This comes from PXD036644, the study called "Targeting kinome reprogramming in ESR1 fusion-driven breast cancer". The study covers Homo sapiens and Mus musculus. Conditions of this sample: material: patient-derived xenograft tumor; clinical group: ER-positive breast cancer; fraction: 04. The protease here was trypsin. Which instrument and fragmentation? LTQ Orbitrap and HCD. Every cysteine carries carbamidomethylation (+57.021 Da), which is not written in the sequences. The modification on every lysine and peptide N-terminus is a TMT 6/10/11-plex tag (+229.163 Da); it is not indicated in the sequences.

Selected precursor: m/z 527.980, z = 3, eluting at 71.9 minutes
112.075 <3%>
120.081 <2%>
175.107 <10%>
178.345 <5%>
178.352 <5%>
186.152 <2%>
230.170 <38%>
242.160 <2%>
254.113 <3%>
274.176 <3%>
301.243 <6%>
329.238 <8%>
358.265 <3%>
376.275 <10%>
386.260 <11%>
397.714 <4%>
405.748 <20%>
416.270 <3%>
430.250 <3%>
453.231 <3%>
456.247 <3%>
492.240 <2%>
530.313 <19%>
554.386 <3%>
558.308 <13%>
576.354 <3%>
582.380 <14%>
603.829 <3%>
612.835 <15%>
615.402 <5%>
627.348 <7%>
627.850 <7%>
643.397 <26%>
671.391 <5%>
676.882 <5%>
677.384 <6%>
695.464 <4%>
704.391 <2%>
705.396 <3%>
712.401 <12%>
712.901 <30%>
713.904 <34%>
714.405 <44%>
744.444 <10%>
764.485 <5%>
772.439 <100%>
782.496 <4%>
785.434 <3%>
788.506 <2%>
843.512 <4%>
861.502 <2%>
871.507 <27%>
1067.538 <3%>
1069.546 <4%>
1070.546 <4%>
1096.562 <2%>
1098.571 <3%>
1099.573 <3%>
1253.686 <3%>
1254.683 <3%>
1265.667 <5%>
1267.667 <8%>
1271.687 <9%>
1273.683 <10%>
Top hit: unassigned